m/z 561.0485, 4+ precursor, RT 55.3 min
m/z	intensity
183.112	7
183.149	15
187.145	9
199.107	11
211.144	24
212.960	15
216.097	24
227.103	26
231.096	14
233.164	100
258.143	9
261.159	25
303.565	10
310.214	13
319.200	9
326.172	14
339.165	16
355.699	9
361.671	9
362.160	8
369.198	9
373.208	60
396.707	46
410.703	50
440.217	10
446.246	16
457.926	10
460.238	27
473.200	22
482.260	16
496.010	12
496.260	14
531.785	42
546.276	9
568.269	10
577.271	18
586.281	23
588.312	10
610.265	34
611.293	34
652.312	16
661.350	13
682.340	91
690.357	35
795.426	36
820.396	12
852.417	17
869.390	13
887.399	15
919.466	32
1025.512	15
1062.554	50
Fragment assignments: a2 (233.164), y2-H2O (258.143), b2 (261.159), int(PLV) (310.214), int(PEV) (326.172), y6 2+ (369.198), y3 (373.208), int(PIDN) (440.217), y12 3+ (457.926), y17 4+ (496.010), y17 4+ isotope (496.260), y9 2+ (531.785), int(PIDNH) (577.271), int(PEVM(ox)H) (610.265), int(PIDNHI) (690.357), y7 (852.417), y9 (1062.554)
Possible peptides:
1. IFPEVM(ox)HPLVPIDNHIPEK (prob. 90%)
Mods: oxidation on M6; Calculated monoisotopic mass: 2240.1664 Da; Error: -0.7 ppm; Share of listed intensity explained: 40%; Source protein: Syndecan (SDC4, E1BKS1); Taxon: Bos taurus

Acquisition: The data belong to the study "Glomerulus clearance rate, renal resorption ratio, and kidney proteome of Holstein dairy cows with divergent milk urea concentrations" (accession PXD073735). Species: Bos taurus. Recorded for this sample: strain: German Holstein; material: kidney cortex and medulla; medium: total mixed ration, 15% crude protein. The proteins underwent trypsin digestion. What were the spectra measured on? Q Exactive HF.